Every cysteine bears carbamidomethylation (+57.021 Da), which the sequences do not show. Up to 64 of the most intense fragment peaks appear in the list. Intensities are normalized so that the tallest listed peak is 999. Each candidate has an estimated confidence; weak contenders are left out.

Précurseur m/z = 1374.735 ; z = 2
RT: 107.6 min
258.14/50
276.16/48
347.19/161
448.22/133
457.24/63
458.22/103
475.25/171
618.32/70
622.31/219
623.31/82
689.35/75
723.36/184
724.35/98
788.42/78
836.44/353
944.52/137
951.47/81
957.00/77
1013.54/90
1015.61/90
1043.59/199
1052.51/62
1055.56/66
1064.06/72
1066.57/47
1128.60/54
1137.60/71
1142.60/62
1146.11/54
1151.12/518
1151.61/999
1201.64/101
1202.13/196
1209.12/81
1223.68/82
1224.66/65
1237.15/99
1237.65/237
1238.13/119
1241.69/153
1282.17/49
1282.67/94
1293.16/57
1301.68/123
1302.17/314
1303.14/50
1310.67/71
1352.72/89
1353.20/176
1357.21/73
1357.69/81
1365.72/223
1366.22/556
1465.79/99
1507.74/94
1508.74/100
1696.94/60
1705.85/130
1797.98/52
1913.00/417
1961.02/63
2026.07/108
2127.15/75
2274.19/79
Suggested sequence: GKFDGLAVRVPTPTGSLTDLTFQAEK - 98%
PTMs: none | Monoisotopic mass: 2747.4494 Da | Measured neutral mass: 2747.455 Da | Residues whose order the peaks leave open: G1-K2, F3-D4, G5-L6, P11-T12, P13-L17
Fragment matches:
- y2, 276.16
- y3, 347.19
- y4, 475.25
- y5, 622.31
- y6, 723.36
- y7, 836.44
- y8, 951.47
- y9, 1052.51
- y14, 1507.74
- y16, 1705.85
- y18, 1961.02
- y22^2, 1151.12
- y24^2, 1282.17
- b4, 448.22
- b6, 618.32
- b7, 689.35
- b8, 788.42
- b9, 944.52
- b10, 1043.59
- b12, 1241.69
- b17, 1696.94
- b18, 1797.98
- b19, 1913.00
- b19^2, 957.00
- b20, 2026.07
- b20^2, 1013.54
- b21, 2127.15
- b21^2, 1064.06
- b22, 2274.19
- b22^2, 1137.60
- b23^2, 1201.64
- b24^2, 1237.15
- b25^2, 1301.68
- y2-18, 258.14
- y4-18, 457.24
- y4-17, 458.22
- y22-17^2, 1142.60
- b12-18, 1223.68
- b12-17, 1224.66
- b21-17^2, 1055.56
- b22-18^2, 1128.60
- b25-17^2, 1293.16
- precursor-18^2, 1365.72
- precursor-17^2, 1366.22
- y22^2 isotope, 1151.61
- b24^2 isotope, 1237.65
- y24^2 isotope, 1282.67
- y14 isotope, 1508.74

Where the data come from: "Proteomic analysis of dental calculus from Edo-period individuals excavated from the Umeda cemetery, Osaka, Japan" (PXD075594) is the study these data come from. The sample: organism: Homo sapiens; material: dental calculus (archaeological). Proteolysis was carried out with trypsin. The mass spectrometer used was Q Exactive Plus, with HCD as the fragmentation method.